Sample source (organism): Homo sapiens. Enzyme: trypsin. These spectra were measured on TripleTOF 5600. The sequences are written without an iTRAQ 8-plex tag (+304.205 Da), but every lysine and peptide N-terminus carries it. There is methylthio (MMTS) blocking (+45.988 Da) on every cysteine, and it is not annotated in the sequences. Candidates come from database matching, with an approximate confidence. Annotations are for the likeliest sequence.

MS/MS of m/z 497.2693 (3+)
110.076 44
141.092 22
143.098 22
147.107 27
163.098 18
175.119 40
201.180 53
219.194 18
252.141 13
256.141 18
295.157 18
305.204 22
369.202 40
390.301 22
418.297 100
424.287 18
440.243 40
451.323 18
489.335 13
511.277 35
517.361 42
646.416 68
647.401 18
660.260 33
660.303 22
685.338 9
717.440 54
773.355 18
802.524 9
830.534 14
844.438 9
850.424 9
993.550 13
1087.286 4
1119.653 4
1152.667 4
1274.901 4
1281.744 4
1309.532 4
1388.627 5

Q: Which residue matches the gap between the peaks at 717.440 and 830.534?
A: The distance between the peaks is 113.094, which fits the residue mass of leucine or isoleucine (L/I), 113.084.

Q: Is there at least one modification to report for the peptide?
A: No modifications to list.

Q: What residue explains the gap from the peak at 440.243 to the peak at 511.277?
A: It works out to 71.034, which fits alanine (A) (residue mass 71.037).

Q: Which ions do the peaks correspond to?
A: 175.119 [y1], 369.202 [y3], 440.243 [y4], 511.277 [y5], 256.141 [y5(2+)], 660.260 [y6], 773.355 [y7], 418.297 [b1], 517.361 [b2], 646.416 [b3], 717.440 [b4], 830.534 [b5], 295.157 [y2-NH3], 390.301 [a1]

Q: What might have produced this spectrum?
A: LVEALCAAGHR (0.99)

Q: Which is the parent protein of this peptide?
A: Thymidylate kinase (DTYMK, P23919), residues 26 to 36.